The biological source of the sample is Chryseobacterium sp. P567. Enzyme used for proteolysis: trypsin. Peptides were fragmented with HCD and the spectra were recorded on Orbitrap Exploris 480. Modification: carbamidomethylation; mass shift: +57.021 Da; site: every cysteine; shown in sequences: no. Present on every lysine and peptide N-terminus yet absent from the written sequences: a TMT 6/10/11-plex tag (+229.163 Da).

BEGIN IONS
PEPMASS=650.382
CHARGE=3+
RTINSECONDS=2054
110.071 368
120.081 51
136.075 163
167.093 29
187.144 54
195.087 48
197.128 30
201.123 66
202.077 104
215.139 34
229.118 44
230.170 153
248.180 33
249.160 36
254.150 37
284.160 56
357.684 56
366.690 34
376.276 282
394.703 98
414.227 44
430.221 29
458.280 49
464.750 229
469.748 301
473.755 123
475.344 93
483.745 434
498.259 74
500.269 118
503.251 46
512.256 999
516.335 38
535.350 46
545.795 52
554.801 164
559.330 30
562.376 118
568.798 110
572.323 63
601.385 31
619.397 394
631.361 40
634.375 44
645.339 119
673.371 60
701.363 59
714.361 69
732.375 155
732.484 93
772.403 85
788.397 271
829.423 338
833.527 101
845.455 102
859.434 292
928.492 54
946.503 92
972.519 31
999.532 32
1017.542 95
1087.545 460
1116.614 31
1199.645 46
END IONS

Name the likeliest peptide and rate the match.
GETQSLTAVTLGSVK (prob. 99%)

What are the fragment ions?
230.170 (intact tag) | 376.276 (y1) | 475.344 (y2) | 562.376 (y3) | 601.385 (y4-H2O) | 619.397 (y4) | 645.339 (b4) | 714.361 (b5-H2O) | 732.375 (b5) | 732.484 (y5) | 833.527 (y6) | 845.455 (b6) | 928.492 (b7-H2O) | 946.503 (b7) | 999.532 (b8-H2O) | 1017.542 (b8) | 1116.614 (b9) | 1199.645 (b10-H2O)

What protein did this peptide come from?
Polyribonucleotide nucleotidyltransferase (pnp, A0A411DQJ8, Chryseobacterium indologenes), residues 354 to 368 (shared; other genes: 1).

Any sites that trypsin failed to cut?
Zero.

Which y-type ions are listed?
y1, y2, y3, y4, y5 and y6.